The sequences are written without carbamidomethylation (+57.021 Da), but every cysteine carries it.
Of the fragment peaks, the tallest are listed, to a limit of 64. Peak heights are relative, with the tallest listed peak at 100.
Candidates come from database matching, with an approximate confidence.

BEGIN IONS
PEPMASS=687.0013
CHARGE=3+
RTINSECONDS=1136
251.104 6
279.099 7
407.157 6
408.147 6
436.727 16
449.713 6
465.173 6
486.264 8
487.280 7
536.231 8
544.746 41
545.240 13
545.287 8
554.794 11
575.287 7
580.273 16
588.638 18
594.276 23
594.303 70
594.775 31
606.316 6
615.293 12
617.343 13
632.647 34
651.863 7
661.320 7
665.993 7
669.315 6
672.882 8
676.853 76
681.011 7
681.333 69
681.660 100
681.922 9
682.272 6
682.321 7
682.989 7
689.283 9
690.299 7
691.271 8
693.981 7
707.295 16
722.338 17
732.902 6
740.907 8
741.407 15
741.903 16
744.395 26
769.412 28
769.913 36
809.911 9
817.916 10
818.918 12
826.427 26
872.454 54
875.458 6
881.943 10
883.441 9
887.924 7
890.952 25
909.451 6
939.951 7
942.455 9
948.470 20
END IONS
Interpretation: YDENGKPFHVQQAEQIR (confidence 99%)
PTMs: none
Calculated mass: 2057.9919 Da
Share of listed intensity explained: 63%
Bond coverage: 11 of 16
Stretches of unproven order: P7-F8, A13-R17
Peak assignments: a2+ (251.10), b2+ (279.10), y7++ (436.73), y8++ (486.26), b9-NH3++ (536.23), b9++ (544.75), y9++ (554.79), b10++ (594.28), y15+++ (594.30), b10++ isotope (594.78), y16+++ (632.65), y11++ (676.85), p-NH3+++ (681.33), b6-H2O+ (689.28), b6+ (707.30), b12++ (722.34), y12++ (740.91), y6+ (744.40), y13++ (769.41), y13++ isotope (769.91), y14-NH3++ (817.92), y14++ (826.43), y7+ (872.45), y15-H2O++ (881.94), y15++ (890.95), y16-NH3++ (939.95), y16++ (948.47)

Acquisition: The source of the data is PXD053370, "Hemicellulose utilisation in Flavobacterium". Sample organism: Flavobacterium sp. F52. The sample: strain: DSM2064 (UW101); material: whole cells; medium: minimal A medium with xyloglucan. The enzyme used for digestion was trypsin. MS used: Orbitrap Fusion.